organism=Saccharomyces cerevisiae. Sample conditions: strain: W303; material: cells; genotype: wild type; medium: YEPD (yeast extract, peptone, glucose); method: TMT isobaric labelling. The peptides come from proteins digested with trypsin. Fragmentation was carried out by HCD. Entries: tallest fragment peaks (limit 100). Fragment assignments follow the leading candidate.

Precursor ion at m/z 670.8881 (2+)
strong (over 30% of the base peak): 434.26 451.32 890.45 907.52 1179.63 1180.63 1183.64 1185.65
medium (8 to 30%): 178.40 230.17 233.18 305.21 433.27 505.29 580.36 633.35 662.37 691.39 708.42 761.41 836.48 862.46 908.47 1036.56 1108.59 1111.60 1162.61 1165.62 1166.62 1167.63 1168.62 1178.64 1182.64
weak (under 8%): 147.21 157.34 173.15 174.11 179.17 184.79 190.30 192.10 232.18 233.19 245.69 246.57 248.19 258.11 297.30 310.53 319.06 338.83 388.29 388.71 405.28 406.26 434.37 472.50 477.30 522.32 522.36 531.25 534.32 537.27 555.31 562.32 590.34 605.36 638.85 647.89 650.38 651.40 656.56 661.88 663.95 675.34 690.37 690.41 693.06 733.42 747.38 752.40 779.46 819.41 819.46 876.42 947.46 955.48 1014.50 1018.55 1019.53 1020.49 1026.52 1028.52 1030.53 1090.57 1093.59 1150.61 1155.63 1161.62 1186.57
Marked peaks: {"451.32": "y1", "522.36": "y2", "836.48": "y5", "907.52": "y6", "434.26": "b1", "505.29": "b2", "819.41": "b5", "890.45": "b6", "690.41": "y4-17", "819.46": "y5-17", "406.26": "a1", "477.30": "a2", "862.46": "a6", "661.88": "prec-18^2+", "662.37": "prec-17^2+", "305.21": "cleaved tag"}
Peptide matches:
  [TMTpro]-EAENAAK[TMTpro]: moderate, 70%